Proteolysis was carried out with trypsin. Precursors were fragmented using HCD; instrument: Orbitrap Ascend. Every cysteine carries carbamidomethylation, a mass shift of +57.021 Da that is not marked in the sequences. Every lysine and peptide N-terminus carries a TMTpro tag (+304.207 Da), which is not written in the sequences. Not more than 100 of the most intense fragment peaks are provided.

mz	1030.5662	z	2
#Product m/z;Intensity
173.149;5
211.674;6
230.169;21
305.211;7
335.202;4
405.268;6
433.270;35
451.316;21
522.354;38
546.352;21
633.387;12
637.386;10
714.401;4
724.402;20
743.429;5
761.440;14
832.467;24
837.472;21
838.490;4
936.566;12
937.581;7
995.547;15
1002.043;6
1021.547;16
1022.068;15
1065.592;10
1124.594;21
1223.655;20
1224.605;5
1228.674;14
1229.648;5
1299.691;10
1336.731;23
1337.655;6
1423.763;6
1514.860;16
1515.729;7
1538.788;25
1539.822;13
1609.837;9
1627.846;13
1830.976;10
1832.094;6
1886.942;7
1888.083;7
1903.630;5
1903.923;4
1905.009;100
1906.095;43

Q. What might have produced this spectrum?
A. QISQAYEVLSDAK
Confidence: 0.99
Could also be: none found

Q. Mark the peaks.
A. 522.354 [y2], 433.270 [b1], 1538.788 [b11], 832.467 [b5], 1336.731 [b9], 1124.594 [b7], 546.352 [b2], 451.316 [y1], 724.402 [y4], 1223.655 [b8], 1021.547 [parent-H2O++], 1022.068 [parent-NH3++], 995.547 [b6], 761.440 [b4], 1228.674 [y8], 1627.846 [y12], 633.387 [b3], 936.566 [y6], 1299.691 [y9], 1065.592 [y7], 637.386 [y3], 1609.837 [b12], 305.211 [whole tag], 1423.763 [b10], 405.268 [a1], 743.429 [b4-H2O], 714.401 [y10++]